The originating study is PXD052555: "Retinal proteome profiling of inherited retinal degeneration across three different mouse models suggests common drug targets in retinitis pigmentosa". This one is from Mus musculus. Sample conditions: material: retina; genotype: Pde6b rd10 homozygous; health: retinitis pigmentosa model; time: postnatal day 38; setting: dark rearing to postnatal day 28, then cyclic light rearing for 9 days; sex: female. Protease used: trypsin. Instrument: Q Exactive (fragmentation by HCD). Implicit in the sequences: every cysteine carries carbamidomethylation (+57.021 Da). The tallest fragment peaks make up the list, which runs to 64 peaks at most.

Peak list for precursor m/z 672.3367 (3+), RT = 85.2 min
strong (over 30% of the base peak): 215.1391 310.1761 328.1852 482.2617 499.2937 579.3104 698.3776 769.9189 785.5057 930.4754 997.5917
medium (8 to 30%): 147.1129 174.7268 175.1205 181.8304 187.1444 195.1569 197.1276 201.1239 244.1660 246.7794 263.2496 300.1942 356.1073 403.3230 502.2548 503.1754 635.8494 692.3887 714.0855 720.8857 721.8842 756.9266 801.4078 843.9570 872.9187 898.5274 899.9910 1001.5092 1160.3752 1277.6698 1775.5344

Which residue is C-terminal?
Lysine, K.

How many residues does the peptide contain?
It has 17 residues.

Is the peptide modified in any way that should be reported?
Yes. To be listed: cyclisation to pyroglutamate on the N-terminus.

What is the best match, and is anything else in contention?
- (pyro)-QEDFELLCPDGTRKPVK, 99%

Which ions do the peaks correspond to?
147.11: y1 +K
785.51: y7
997.59: y9 +PD
499.29: y9++
579.31: y10++ +C
635.85: y11++ +L
692.39: y12++ +L
756.93: y13++ +E
356.11: b3 +(pyro)-QED
503.18: b4 +F